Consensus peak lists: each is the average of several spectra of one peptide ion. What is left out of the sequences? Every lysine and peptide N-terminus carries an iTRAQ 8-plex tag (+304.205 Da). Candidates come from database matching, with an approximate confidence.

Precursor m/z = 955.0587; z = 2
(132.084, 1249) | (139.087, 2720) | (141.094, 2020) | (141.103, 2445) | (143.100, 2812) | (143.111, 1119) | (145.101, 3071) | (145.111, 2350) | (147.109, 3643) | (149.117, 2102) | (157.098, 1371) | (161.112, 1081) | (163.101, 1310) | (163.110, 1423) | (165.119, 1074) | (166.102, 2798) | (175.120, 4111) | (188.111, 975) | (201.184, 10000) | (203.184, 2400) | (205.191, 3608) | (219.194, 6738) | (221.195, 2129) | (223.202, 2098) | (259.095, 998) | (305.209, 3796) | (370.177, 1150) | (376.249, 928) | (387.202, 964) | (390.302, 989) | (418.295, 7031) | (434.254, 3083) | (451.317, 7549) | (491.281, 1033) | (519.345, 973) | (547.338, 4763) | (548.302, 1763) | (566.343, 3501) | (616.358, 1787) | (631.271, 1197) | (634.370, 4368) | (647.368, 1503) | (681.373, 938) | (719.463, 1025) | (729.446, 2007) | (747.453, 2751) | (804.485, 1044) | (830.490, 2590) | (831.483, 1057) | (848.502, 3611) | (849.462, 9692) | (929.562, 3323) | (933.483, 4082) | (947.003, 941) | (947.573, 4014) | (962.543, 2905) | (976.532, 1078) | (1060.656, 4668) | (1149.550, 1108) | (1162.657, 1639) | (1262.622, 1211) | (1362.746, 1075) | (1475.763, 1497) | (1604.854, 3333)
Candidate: LESITVLPADDK, 0.99
Monoisotopic mass: 1908.1029 Da | Matched intensity: 45% | Backbone bonds with an ion: 10 of 11 | Order not fixed by the main ion series: P8-A9
Interpreted peaks:
849.46	y5
451.32	y1
418.30	b1
547.34	b2
1060.66	b7
634.37	b3
947.57	b6
305.21	whole tag
848.50	b5
566.34	y2
929.56	b6-H2O
962.54	y6
747.45	b4
830.49	b5-H2O
729.45	b4-H2O
616.36	b3-H2O
1162.66	y8
831.48	b5-H2O isotope
719.46	a4
390.30	a1
519.35	a2
681.37	y3

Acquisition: Sample origin: Escherichia coli. Fragmented using HCD.